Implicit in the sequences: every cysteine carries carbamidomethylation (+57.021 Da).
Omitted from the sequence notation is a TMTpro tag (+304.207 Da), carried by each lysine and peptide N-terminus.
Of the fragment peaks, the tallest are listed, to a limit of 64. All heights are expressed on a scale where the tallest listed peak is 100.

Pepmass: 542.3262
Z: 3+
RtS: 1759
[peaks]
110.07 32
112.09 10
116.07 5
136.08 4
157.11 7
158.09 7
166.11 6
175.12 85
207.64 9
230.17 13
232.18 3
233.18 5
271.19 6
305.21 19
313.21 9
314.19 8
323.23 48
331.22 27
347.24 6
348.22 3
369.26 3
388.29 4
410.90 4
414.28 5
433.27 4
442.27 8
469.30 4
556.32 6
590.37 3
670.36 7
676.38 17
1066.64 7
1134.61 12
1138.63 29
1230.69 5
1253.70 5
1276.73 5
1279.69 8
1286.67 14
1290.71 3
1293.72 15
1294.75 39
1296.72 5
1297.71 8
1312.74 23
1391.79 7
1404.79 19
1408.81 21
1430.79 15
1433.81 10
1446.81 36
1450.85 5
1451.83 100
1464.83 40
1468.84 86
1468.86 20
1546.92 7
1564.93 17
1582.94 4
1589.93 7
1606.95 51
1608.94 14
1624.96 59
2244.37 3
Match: KAEELDRR
P(correct): 99%
Matched intensity: 28% | Backbone bonds with an ion: 6 of 7 | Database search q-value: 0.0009 | From protein: Secretory carrier-associated membrane protein (Scamp3, E9PTW1) | Protein positions: 112-119 | Species: Rattus norvegicus
Peaks accounted for: {"175.12": "y1", "331.22": "y2", "166.11": "y2++", "369.26": "b1++", "469.30": "b3++", "1066.64": "b4", "590.37": "b5++", "1294.75": "b6", "1450.85": "b7", "157.11": "y1-H2O", "158.09": "y1-NH3", "313.21": "y2-H2O", "314.19": "y2-NH3", "670.36": "y5-H2O", "1624.96": "p", "112.09": "imm R-NH3", "305.21": "intact tag"}

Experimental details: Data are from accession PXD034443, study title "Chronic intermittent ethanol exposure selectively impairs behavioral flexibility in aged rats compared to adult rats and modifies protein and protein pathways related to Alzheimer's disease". The biological material was derived from Rattus norvegicus. Proteins were proteolysed with trypsin. Data were collected on Q Exactive HF.